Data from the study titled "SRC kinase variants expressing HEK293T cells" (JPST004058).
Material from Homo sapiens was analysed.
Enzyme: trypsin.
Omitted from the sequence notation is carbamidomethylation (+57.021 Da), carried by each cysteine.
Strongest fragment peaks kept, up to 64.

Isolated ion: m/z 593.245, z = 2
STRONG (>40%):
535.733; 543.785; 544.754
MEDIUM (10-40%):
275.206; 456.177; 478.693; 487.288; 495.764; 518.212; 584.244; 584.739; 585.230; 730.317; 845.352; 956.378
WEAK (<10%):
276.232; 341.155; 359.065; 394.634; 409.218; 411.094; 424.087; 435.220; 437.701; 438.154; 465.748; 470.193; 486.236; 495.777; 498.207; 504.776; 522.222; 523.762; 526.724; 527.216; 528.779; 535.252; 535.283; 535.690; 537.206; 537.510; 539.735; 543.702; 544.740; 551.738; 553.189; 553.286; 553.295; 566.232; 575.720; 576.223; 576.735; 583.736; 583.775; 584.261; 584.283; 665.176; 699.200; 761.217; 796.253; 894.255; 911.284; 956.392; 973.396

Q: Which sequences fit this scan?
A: DPQDY[+79.9663]PDKK
Probability correct: 99%

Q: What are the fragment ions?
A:
275.206 y2
487.288 y4
730.317 y5
845.352 y6
973.396 y7
535.733 y8++
456.177 b4
699.200 b5
796.253 b6
911.284 b7
956.378 y7-NH3
478.693 y7-NH3++
526.724 y8-H2O++
527.216 y8-NH3++
438.154 b4-H2O
894.255 b7-NH3
584.244 p-H2O++
584.739 p-NH3++
359.065 internal DY[+79.9663]

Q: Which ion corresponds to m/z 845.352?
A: Ion: y6. m/z: 845.352. Corresponds to the last 6 residues (DYPDKK), charge 1+.

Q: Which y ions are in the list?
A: y2, y4, y5, y6, y7 and y8.